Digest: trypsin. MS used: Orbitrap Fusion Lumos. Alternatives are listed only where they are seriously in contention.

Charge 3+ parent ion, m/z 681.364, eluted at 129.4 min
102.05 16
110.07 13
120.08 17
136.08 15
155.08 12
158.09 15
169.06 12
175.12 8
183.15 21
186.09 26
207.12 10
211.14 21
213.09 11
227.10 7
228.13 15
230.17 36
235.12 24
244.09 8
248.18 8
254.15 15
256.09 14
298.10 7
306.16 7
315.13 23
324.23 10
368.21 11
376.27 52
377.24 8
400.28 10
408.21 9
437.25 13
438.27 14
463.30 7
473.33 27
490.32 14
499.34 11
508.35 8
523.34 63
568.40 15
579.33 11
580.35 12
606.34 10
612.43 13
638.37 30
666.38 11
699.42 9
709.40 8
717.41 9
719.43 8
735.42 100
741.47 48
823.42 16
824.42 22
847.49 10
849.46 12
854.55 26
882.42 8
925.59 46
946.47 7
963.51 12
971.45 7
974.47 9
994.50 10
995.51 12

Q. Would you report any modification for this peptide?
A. Yes. Present: a TMT 6/10/11-plex tag on K16.

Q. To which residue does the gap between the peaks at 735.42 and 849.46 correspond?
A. The separation is 114.04, consistent with asparagine (N) at residue mass 114.04.

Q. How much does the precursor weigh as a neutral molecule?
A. Result 2041.070 Da; calc: (m/z − 1.00728) × 3.

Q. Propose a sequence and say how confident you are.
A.
1. NAEPLINLDVNNPDFK(tmt) (0.99)

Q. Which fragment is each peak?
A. 376.27 [y1]; 523.34 [y2]; 638.37 [y3]; 735.42 [y4]; 368.21 [y4(2+)]; 849.46 [y5]; 963.51 [y6]; 186.09 [b2]; 315.13 [b3]; 717.41 [y4-H2O]; 169.06 [b2-NH3]; 298.10 [b3-NH3]; 158.09 [a2]; 324.23 [int. PLI]; 438.27 [int. PLIN]; 666.38 [int. PLINLD]; 102.05 [Imm-E]; 120.08 [Imm-F]; 230.17 [tag ion]

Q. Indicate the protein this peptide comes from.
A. RNA transcription, translation and transport factor protein (RTRAF, A0ABI7WF55), residues 116 to 131.